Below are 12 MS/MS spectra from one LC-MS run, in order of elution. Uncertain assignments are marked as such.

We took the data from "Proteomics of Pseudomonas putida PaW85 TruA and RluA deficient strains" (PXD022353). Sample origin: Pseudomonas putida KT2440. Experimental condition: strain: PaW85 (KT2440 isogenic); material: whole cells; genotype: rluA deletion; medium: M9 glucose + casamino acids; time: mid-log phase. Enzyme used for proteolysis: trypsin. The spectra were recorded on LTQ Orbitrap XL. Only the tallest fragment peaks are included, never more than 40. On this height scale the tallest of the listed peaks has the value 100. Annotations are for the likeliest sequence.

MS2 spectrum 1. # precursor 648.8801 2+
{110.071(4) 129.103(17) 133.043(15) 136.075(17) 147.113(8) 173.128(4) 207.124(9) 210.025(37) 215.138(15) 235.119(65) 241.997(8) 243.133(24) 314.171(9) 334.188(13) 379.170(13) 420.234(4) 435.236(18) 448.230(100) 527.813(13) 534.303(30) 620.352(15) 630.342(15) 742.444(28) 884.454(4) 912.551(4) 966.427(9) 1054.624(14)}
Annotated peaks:
147.11: y1
742.44: y7
912.55: y9
1054.62: y11
527.81: y11^2+
243.13: b2
314.17: b3
129.10: y1-H2O
215.14: a2
Peptide: IEAAGLPKDALAK
Probability correct: 90%
Chemical formula: C58H101N15O18 | Mass error: +0.6 ppm | Cleavages seen: 5 of 12 | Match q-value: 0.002 | Neutral mass: 1295.746 Da | Order not fixed by the main ion series: I1-E2, G5-L6, P7-A12

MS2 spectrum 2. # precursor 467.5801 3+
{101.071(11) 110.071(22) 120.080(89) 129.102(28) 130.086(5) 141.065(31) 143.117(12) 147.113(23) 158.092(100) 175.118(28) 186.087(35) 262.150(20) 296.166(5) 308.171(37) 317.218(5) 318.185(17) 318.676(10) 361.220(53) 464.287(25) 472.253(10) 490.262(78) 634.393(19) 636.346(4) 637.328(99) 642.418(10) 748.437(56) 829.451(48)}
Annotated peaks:
175.12: y1
262.15: y2
361.22: y3
490.26: y4
637.33: y5
308.17: b3
636.35: b6
318.68: b6^2+
158.09: y1-NH3
472.25: y4-H2O
143.12: a2
101.07: Imm-Q
110.07: Imm-H
120.08: Imm-F
Peptide: AVHINTQFEVSR
Probability correct: 99%
Chemical formula: C61H97N19O19 | Mass error: -1.7 ppm | Cleavages seen: 7 of 11 | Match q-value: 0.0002 | Neutral mass: 1399.718 Da | Order not fixed by the main ion series: A1-H3, I4-T6

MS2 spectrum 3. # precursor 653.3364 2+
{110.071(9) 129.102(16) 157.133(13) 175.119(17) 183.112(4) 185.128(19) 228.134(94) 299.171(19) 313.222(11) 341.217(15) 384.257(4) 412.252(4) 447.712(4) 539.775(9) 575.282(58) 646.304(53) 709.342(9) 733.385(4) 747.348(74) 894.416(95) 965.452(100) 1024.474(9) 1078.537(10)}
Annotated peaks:
175.12: y1
646.30: y6
747.35: y7
894.42: y8
447.71: y8^2+
965.45: y9
1078.54: y10
539.78: y10^2+
228.13: b3
341.22: b4
412.25: b5
313.22: a4
384.26: a5
157.13: IA-CO internal
185.13: IA internal
110.07: Imm-H
Peptide: AGVIAFTGGYHGR
Probability correct: 99%
Chemical formula: C59H88N18O16 | Mass error: -3.3 ppm | Cleavages seen: 6 of 12 | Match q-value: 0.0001 | Neutral mass: 1304.658 Da | Order not fixed by the main ion series: A1-V3, G8-G12

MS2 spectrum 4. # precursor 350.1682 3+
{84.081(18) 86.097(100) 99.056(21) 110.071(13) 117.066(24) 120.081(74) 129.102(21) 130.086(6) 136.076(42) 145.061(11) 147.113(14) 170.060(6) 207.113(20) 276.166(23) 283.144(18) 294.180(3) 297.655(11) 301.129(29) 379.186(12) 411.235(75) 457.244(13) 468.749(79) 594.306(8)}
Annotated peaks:
147.11: y1
294.18: y2
457.24: y3
594.31: y4
297.66: y4^2+
379.19: y5^2+
145.06: b2
129.10: y1-H2O
130.09: y1-NH3
117.07: a2
84.08: Imm-K-NH3
110.07: Imm-H
120.08: Imm-F
136.08: Imm-Y
Peptide: GSFYHYFK
Probability correct: 99%
Chemical formula: C53H65N11O12 | Mass error: +1.3 ppm | Cleavages seen: 6 of 7 | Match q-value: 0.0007 | Neutral mass: 1047.483 Da | Order not fixed by the main ion series: G1-S2

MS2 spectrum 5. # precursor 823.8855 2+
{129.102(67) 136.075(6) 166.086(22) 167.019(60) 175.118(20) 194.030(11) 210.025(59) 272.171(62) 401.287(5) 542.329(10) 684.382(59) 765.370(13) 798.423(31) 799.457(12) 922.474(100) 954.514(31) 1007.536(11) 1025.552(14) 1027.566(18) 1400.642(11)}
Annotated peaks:
175.12: y1
272.17: y2
684.38: y6
798.42: y7
954.51: y9
1025.55: y10
Peptide: VMEDM(+15.99)AGVNPPAFPR
Probability correct: 55%
Other contenders: VM(+15.99)EDMAGVNPPAFPR 35%
The peaks do not settle the modification site.
Neutral mass: 1645.756 Da

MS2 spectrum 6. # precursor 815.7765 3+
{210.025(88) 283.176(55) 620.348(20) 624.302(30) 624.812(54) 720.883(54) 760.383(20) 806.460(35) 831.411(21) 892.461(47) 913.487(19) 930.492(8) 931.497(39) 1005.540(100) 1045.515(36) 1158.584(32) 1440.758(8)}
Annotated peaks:
760.38: y7
831.41: y8
930.49: y9
1045.52: y10
1158.58: y11
1440.76: y14
720.88: y14^2+
913.49: y18^2+
620.35: b6
892.46: b9
1005.54: b10
283.18: PGK internal
Peptide: LAQAHVSQGLPGKLDVAALDDAQK
Probability correct: 90%
Chemical formula: C106H177N31O35 | Mass error: +2.2 ppm | Cleavages seen: 8 of 23 | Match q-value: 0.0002 | Neutral mass: 2444.308 Da | Order not fixed by the main ion series: L1-V6, S7-G9, P11-K13, A18-K24

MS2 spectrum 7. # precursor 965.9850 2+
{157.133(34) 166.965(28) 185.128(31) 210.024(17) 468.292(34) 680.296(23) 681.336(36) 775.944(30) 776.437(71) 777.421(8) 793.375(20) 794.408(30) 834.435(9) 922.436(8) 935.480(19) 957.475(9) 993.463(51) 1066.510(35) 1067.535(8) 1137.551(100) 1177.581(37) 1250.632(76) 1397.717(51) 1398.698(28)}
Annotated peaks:
777.42: y8
834.44: y9
935.48: y10
1066.51: y11
1137.55: y12
1250.63: y13
1397.72: y14
681.34: b6
794.41: b7
957.48: precursor-NH3^2+
157.13: IA-CO internal
185.13: IA internal
Peptide: SFGNKFIAMTGSGNSTLAK
Probability correct: 90%
Chemical formula: C84H135N23O27S | Mass error: -3.3 ppm | Cleavages seen: 7 of 18 | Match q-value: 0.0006 | Neutral mass: 1929.955 Da | Order not fixed by the main ion series: S1-K5, S12-K19

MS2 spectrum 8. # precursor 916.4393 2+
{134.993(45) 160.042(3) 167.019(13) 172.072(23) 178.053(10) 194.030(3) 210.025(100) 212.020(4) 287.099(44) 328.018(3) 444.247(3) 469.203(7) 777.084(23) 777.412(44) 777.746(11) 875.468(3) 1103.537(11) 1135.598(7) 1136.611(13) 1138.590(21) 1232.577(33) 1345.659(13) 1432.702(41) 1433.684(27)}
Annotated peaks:
1103.54: y9
1232.58: y10
1345.66: y11
1432.70: y12
172.07: b2
287.10: b3
469.20: b5-H2O
Peptide: NGDISIENNDTIEELR
Probability correct: 90%
Chemical formula: C74H122N22O32 | Mass error: +2.5 ppm | Cleavages seen: 6 of 15 | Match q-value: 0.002 | Neutral mass: 1830.864 Da | Order not fixed by the main ion series: N1-G2, N8-R16

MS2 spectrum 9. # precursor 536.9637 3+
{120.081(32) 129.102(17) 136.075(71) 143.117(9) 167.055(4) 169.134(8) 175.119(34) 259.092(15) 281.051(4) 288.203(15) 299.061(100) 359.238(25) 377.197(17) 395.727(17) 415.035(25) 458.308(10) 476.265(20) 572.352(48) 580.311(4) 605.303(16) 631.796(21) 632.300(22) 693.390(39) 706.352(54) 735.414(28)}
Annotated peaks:
175.12: y1
377.20: y3
476.27: y4
605.30: y5
706.35: y6
580.31: b5
693.39: b6
395.73: b7^2+
Peptide: LLHSELPITEVAMR
Probability correct: 99%
Chemical formula: C71H121N19O21S | Mass error: -0.8 ppm | Cleavages seen: 8 of 13 | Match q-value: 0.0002 | Neutral mass: 1607.869 Da | Order not fixed by the main ion series: L1-E5, A12-M13

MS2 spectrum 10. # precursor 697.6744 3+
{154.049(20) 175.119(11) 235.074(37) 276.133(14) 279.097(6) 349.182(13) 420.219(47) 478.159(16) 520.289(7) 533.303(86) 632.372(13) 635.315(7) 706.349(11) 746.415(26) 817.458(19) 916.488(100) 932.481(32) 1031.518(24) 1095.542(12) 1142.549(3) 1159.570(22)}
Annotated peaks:
175.12: y1
349.18: y3
420.22: y4
533.30: y5
632.37: y6
746.42: y7
817.46: y8
932.48: y9
1095.54: y10
276.13: b2
279.10: YD internal
Peptide: FQTQYGLSAYDANVLASSR
Probability correct: 99%
Chemical formula: C92H139N25O31 | Mass error: -2.6 ppm | Cleavages seen: 10 of 18 | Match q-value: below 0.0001 | Neutral mass: 2090.001 Da | Order not fixed by the main ion series: F1-Q2, T3-A9
Likely co-fragmented peptide: SM(+15.99)QDPLADMLTR, charge 2, m/z 697.33; its peaks: b2 235.07, b4 478.16, y4 520.29, y5 635.32, y6 706.35, y8 916.49, y9 1031.52, y10 1159.57

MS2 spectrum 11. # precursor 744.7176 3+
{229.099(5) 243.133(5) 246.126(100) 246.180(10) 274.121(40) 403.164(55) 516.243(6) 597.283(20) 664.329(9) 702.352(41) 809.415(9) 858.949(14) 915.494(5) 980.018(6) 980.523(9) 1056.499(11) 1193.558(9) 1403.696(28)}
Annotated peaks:
246.18: y2
1056.50: y9
1193.56: y10
597.28: y10^2+
1403.70: y12
702.35: y12^2+
809.42: y14^2+
858.95: y15^2+
915.49: y16^2+
980.02: y17^2+
274.12: b2
403.16: b3
516.24: b4
246.13: a2
243.13: LE internal
980.52: y17^2+ 13C
Peptide: C(+57.02)LELVTLPIHSEC(+57.02)TYAVVK
Probability correct: 90%
Chemical formula: C99H162N24O30S2 | Mass error: -0.9 ppm | Cleavages seen: 8 of 18 | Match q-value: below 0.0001 | Neutral mass: 2231.131 Da | Order not fixed by the main ion series: C1-L2, T6-L7, P8-I9, S11-V17, V18-K19

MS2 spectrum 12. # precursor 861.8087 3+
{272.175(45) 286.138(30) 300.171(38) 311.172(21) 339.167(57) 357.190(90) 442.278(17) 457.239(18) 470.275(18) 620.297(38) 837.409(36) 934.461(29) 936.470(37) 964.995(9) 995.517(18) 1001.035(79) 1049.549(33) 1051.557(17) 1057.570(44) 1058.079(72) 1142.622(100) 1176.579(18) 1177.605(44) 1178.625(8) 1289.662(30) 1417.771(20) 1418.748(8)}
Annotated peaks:
620.30: y6
934.46: y9
1176.58: y11
1289.66: y12
1417.77: y13
1001.04: y19^2+
1057.57: y20^2+
1142.62: y22^2+
300.17: b2
357.19: b3
470.28: b4
272.18: a2
442.28: a4
286.14: DAV internal
1058.08: y20^2+ 13C
Peptide: LWGLLGIQDAVKLELNSLGTSEAR
Probability correct: 90%
Chemical formula: C115H191N31O36 | Mass error: -1.0 ppm | Cleavages seen: 9 of 23 | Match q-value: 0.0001 | Neutral mass: 2582.404 Da | Order not fixed by the main ion series: L1-W2, G6-V11, E14-L15, N16-L18, G19-R24